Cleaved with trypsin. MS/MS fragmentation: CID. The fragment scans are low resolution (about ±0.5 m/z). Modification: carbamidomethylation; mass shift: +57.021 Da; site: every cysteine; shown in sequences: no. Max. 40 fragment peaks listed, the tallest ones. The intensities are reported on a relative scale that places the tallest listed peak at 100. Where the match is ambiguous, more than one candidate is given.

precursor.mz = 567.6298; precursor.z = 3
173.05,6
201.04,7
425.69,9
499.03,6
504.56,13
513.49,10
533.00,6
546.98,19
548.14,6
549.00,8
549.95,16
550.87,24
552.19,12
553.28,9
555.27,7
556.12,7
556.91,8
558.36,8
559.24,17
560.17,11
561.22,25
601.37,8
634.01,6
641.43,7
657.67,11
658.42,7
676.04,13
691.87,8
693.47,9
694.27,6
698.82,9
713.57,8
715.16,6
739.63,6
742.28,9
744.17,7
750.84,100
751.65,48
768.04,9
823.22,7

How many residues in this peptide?
Peptide length = 14 residues.

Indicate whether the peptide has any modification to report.
No.

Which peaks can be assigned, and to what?
823.22 -> y6, 601.37 -> y9^2+ +HQL, 657.67 -> y10^2+ +L, 693.47 -> y11^2+ +A, 750.84 -> y12^2+ +D, 201.04 -> b2 +SL, 513.49 -> b9^2+, 504.56 -> b9-H2O^2+, 173.05 -> a2

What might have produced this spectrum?
SLDALHQLFEQFPR [high, 99%]

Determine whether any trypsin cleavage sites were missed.
No site was missed.

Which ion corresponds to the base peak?
The identity of the m/z 750.84 peak is y12^2+: the last 12 residues (DALHQLFEQFPR), charge 2+.